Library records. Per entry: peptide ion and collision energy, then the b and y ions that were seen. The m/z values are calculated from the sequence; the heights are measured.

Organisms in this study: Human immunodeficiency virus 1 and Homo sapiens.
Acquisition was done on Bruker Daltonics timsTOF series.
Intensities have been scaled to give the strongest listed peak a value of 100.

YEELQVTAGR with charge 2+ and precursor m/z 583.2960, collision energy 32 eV
232.140 | 28 "y2"
293.113 | 43 "b2"
303.178 | 24 "y3"
404.225 | 74 "y4"
422.156 | 100 "b3"
503.294 | 37 "y5"
535.240 | 23 "b4"
631.352 | 97 "y6"
663.298 | 49 "b5"
744.436 | 51 "y7"
873.479 | 42 "y8"
991.473 | 20 "b9"
1002.521 | 34 "y9"

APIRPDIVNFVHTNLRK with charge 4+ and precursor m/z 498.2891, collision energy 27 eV
303.214 | 37 "y2"
384.727 | 72 "y6(2+)"
434.262 | 48 "y7(2+)"
507.796 | 53 "y8(2+)"
530.341 | 39 "y4"
564.817 | 44 "y9(2+)"
631.389 | 66 "y5"
650.362 | 39 "b6"
670.893 | 73 "y11(2+)"
768.448 | 44 "y6"
867.516 | 100 "y7"

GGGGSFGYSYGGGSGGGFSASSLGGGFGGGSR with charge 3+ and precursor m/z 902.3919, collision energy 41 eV
290.646 | 17 "y6(2+)"
316.125 | 13 "b5"
319.172 | 15 "y3"
376.178 | 12 "y9(2+)"
376.194 | 15 "y4"
432.720 | 26 "y10(2+)"
433.215 | 33 "y5"
463.194 | 17 "b6"
476.236 | 28 "y11(2+)"
519.752 | 26 "y12(2+)"
520.215 | 15 "b7"
555.270 | 38 "y13(2+)"
580.284 | 34 "y6"
598.786 | 44 "y14(2+)"
637.305 | 37 "y7"
672.321 | 40 "y15(2+)"
683.278 | 17 "b8"
694.327 | 52 "y8"
729.342 | 18 "y17(2+)"
751.348 | 100 "y9"
757.853 | 12 "y18(2+)"
770.310 | 23 "b9"
858.390 | 29 "y21(2+)"
864.432 | 21 "y10"
886.901 | 18 "y22(2+)"
933.374 | 25 "b10"
951.464 | 31 "y11"
968.433 | 42 "y23(2+)"
1011.949 | 31 "y24(2+)"
1038.496 | 21 "y12"
1047.417 | 14 "b12"
1093.480 | 13 "y25(2+)"
1104.438 | 14 "b13"
1109.533 | 52 "y13"
1121.991 | 18 "y26(2+)"
1196.565 | 16 "y14"
1248.492 | 17 "b15"
1362.535 | 18 "b17"
1509.603 | 16 "b18"
1596.635 | 16 "b19"

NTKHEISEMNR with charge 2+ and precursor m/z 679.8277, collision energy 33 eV
420.202 | 36 "y3"
481.252 | 63 "b4"
549.245 | 42 "y4"
610.294 | 56 "b5"
636.277 | 51 "y5"
723.378 | 45 "b6"
749.361 | 53 "y6"
878.404 | 40 "y7"
939.453 | 45 "b8"
1015.463 | 100 "y8"
1184.536 | 33 "b10"

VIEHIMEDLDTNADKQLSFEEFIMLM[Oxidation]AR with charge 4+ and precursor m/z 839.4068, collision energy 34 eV
246.156 | 26 "y2"
319.162 | 42 "y5(2+)"
375.704 | 45 "y6(2+)"
393.191 | 47 "y3"
449.238 | 44 "y7(2+)"
479.261 | 46 "b4"
506.276 | 50 "y4"
578.280 | 20 "y9(2+)"
592.345 | 26 "b5"
598.287 | 38 "b10(2+)"
637.316 | 100 "y5"
651.815 | 23 "y10(2+)"
705.832 | 77 "b12(2+)"
723.386 | 28 "b6"
741.351 | 28 "b13(2+)"
750.400 | 33 "y6"
852.428 | 24 "b7"
862.912 | 35 "b15(2+)"
897.469 | 31 "y7"
926.941 | 31 "b16(2+)"
967.455 | 32 "b8"
972.982 | 38 "y16(2+)"
983.483 | 44 "b17(2+)"
1026.511 | 32 "y8"
1026.999 | 22 "b18(2+)"
1030.003 | 26 "y17(2+)"
1080.527 | 20 "y18(2+)"
1080.539 | 34 "b9"
1100.533 | 23 "b19(2+)"
1138.040 | 21 "y19(2+)"
1155.554 | 31 "y9"
1165.054 | 28 "b20(2+)"
1194.582 | 34 "y20(2+)"
1229.576 | 31 "b21(2+)"
1296.614 | 35 "b11"
1303.110 | 18 "b22(2+)"
1316.617 | 29 "y22(2+)"

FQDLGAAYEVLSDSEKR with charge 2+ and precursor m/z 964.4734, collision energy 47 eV
276.134 | 87 "b2"
391.161 | 36 "b3"
432.257 | 46 "y3"
519.289 | 75 "y4"
561.267 | 54 "b5"
632.304 | 100 "b6"
721.348 | 57 "y6"
1062.543 | 48 "y9"
1225.606 | 74 "y10"
1296.643 | 69 "y11"
1424.702 | 41 "y13"

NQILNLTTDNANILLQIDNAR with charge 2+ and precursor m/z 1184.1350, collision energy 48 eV
243.109 | 40 "b2"
356.193 | 56 "b3"
469.277 | 37 "b4"
475.226 | 31 "y4"
583.320 | 100 "b5"
588.310 | 85 "y5"
696.404 | 34 "b6"
716.369 | 71 "y6"
797.452 | 42 "b7"
829.453 | 37 "y7"
942.537 | 39 "y8"
1013.526 | 27 "b9"
1055.621 | 22 "y9"
1169.664 | 22 "y10"
1198.606 | 39 "b11"
1240.701 | 34 "y11"
1354.744 | 26 "y12"
1425.733 | 22 "b13"
1469.771 | 22 "y13"
1651.901 | 19 "b15"